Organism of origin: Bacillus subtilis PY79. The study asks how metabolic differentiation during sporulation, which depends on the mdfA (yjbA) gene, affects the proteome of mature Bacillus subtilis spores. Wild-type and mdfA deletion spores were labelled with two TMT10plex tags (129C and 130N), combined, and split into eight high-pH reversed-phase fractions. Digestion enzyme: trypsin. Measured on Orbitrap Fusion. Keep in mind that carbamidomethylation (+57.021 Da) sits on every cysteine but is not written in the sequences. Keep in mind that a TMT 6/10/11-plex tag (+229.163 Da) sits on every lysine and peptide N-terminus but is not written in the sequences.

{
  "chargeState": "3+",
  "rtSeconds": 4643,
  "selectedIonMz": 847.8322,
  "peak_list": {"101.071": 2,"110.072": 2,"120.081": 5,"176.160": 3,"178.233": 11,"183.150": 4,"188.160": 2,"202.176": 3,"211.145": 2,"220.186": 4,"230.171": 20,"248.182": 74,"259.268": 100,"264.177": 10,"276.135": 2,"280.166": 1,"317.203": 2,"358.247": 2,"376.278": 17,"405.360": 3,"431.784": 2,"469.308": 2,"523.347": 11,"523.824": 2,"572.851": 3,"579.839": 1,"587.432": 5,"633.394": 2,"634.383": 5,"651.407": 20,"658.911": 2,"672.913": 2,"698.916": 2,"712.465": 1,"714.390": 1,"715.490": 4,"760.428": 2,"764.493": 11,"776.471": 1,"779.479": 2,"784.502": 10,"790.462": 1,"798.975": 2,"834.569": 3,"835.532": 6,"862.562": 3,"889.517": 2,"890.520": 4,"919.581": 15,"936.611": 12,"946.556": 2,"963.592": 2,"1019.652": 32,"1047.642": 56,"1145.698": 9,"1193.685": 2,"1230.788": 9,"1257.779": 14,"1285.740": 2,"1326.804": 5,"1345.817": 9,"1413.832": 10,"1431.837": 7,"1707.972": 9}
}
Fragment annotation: 376.278 (y1); 523.347 (y2); 651.407 (y3); 764.493 (y4); 835.532 (y5); 963.592 (y6); 587.432 (b1); 715.490 (b2); 358.247 (b2(2+)); 862.562 (b3); 431.784 (b3(2+)); 919.581 (b4); 1047.642 (b5); 572.851 (b6(2+)); 1257.779 (b7); 672.913 (b8(2+)); 1431.837 (b9); 889.517 (b12(2+)); 633.394 (y3-H2O); 634.383 (y3-NH3); 946.556 (y6-NH3); 1326.804 (b8-H2O); 1413.832 (b9-H2O); 834.569 (a3); 1019.652 (a5); 101.071 (imm(Q)); 120.081 (imm(F)); 230.171 (cleaved tag)
Proposed peptide: KQFGQPISSFQAIQFK (prob. 99%)
Modified residues: only the fixed ones; Formula: C111[13C]12H192N25[15N]3O29; Theoretical neutral mass: 2540.4724 Da; Mass error: +0.9 ppm; Share of listed intensity explained: 46%; Bond coverage: 15 of 15; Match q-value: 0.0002; Source protein: Probable acyl-CoA dehydrogenase YngJ (yngJ, O34421); Protein positions: 270-285; Residues whose order the peaks leave open: none